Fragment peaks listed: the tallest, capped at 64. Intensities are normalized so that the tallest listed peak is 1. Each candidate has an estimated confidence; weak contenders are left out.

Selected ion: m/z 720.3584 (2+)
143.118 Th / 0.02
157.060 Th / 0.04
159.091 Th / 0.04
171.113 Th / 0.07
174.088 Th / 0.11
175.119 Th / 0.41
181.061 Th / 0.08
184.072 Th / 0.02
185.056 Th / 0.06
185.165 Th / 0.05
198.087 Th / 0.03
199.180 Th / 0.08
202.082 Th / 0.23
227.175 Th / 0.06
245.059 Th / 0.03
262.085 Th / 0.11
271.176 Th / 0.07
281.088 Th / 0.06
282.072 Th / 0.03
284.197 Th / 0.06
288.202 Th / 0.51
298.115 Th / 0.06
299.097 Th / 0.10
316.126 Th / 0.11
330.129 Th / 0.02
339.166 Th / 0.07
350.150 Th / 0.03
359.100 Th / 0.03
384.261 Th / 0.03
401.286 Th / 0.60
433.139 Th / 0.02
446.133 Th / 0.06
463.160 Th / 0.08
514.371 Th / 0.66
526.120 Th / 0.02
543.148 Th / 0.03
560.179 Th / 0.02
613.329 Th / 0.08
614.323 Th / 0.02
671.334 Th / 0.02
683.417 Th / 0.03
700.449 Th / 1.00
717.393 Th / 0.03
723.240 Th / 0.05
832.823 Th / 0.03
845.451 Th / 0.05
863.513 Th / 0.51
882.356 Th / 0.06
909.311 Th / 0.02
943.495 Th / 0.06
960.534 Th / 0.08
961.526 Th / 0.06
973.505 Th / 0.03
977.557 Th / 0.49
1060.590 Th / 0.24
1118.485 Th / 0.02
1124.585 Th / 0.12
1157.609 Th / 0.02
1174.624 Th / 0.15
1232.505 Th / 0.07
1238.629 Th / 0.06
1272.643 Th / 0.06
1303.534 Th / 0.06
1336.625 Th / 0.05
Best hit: NSNM(+15.99)NYWLIIR
Confidence: 99%
Modified residues: oxidation on M4; Share of listed intensity explained: 80%; Bond coverage: 9 of 10; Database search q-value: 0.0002
Ion assignments: 175.119 (y1), 288.202 (y2), 401.286 (y3), 514.371 (y4), 700.449 (y5), 863.513 (y6), 977.557 (y7), 1124.585 (y8), 1238.629 (y9), 202.082 (b2), 316.126 (b3), 463.160 (b4), 271.176 (y2-NH3), 384.261 (y3-NH3), 683.417 (y5-NH3), 960.534 (y7-NH3), 1060.590 (y8-CH4SO), 184.072 (b2-H2O), 185.056 (b2-NH3), 298.115 (b3-H2O), 299.097 (b3-NH3), 446.133 (b4-NH3), 560.179 (b5-NH3), 723.240 (b6-NH3), 909.311 (b7-NH3), 174.088 (a2), 199.180 (LI-CO internal), 227.175 (LI internal), 262.085 (NM(+15.99) internal), 350.150 (YW internal), 159.091 (W immonium)

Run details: This one is from Rattus norvegicus. Proteolysis: trypsin. Spectra were acquired by HCD fragmentation; the instrument was Q Exactive.